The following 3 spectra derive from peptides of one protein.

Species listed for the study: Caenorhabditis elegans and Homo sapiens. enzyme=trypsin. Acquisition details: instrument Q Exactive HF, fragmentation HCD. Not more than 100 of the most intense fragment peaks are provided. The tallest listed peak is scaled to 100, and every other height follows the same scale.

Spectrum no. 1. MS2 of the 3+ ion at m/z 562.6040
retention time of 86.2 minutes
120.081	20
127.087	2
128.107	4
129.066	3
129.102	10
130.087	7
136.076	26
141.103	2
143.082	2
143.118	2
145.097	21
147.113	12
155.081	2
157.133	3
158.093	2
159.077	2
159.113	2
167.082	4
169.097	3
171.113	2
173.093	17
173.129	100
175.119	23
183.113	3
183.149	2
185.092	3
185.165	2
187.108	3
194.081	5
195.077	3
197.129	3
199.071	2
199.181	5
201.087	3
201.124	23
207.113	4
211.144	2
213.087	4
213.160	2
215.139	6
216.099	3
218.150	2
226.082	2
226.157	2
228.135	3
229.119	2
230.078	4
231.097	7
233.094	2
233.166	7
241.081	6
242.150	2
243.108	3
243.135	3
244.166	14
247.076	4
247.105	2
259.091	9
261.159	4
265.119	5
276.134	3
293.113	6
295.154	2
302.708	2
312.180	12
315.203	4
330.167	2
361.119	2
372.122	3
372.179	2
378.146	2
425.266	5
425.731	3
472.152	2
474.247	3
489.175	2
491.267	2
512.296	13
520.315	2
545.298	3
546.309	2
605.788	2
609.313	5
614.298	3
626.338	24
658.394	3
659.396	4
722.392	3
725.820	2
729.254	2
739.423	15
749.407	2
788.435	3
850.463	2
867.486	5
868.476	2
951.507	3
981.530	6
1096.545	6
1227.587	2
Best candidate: SLEEMDNQLNSLHR - 99%
Labelled peaks:
158.093,y1-NH3
173.129,a2
175.119,y1
183.113,b2-H2O
201.124,b2
215.139,LE-CO internal
228.135,LN internal
230.078,DN internal
231.097,EE-CO internal
241.081,EE-H2O internal
242.150,QL internal
243.108,NQ internal
243.135,LE internal
247.076,MD internal
259.091,EE internal
295.154,y2-NH3
312.180,y2
330.167,b3
361.119,MDN internal
372.179,LEE internal
425.266,y3
425.731,y7-NH3++
489.175,MDNQ internal
491.267,y8++
512.296,y4
605.788,y10-NH3++
609.313,y5-NH3
614.298,y10++
626.338,y5
722.392,y6-NH3
739.423,y6
850.463,y7-NH3
867.486,y7
981.530,y8
1096.545,y9
1227.587,y10

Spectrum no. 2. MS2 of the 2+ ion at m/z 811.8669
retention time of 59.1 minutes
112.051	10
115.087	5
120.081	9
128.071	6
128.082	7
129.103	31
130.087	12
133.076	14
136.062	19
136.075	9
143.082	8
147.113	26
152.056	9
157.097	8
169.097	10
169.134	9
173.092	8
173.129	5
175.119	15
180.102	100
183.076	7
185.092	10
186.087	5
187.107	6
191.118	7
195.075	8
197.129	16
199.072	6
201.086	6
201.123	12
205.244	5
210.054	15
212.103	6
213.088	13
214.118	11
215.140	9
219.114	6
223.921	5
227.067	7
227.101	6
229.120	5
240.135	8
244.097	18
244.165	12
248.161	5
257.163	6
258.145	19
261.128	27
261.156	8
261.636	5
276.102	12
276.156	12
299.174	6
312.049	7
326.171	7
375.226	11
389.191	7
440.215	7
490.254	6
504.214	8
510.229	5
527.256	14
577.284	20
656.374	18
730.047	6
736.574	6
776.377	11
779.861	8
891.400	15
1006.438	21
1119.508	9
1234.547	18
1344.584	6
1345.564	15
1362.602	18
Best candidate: LM(+15.99)QDLDDAQSDVEK - 99%
Labelled peaks:
129.103,y1-H2O
130.087,y1-NH3
147.113,y1
197.129,b2-CH4SO
258.145,y2-H2O
261.128,b2
276.156,y2
375.226,y3
389.191,b3
440.215,b4-CH4SO
490.254,y4
504.214,b4
577.284,y5
776.377,y7
891.400,y8
1006.438,y9
1119.508,y10
1234.547,y11
1344.584,y12-H2O
1345.564,y12-NH3
1362.602,y12

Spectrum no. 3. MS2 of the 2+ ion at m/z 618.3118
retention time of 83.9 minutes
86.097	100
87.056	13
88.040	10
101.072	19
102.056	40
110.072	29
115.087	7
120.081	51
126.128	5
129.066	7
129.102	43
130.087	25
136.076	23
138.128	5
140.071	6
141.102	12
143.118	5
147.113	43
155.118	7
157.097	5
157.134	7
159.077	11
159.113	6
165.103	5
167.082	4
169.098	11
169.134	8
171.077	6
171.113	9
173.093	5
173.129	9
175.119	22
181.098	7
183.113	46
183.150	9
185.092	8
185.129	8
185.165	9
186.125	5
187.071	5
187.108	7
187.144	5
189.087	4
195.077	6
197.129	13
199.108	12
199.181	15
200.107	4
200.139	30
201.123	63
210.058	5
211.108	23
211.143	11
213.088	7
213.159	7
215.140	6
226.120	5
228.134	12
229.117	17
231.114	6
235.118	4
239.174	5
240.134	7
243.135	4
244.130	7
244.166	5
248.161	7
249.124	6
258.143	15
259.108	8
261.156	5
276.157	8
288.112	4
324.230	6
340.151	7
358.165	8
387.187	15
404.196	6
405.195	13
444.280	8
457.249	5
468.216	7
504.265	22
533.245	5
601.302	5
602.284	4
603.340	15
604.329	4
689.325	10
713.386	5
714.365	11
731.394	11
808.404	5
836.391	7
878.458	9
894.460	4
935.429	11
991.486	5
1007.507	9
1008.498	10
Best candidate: EVEFQVVEEK - 99%
Labelled peaks:
101.072,Q immonium
102.056,a1
120.081,F immonium
129.102,y1-H2O
130.087,y1-NH3
147.113,y1
201.123,a2
211.108,b2-H2O
229.117,b2
258.143,y2-H2O
276.157,y2
340.151,b3-H2O
358.165,b3
387.187,y3-H2O
405.195,y3
504.265,y4
603.340,y5
713.386,y6-H2O
714.365,y6-NH3
731.394,y6
878.458,y7
1007.507,y8

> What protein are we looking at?
Myosin-3 (myo-3, P12844, Caenorhabditis elegans).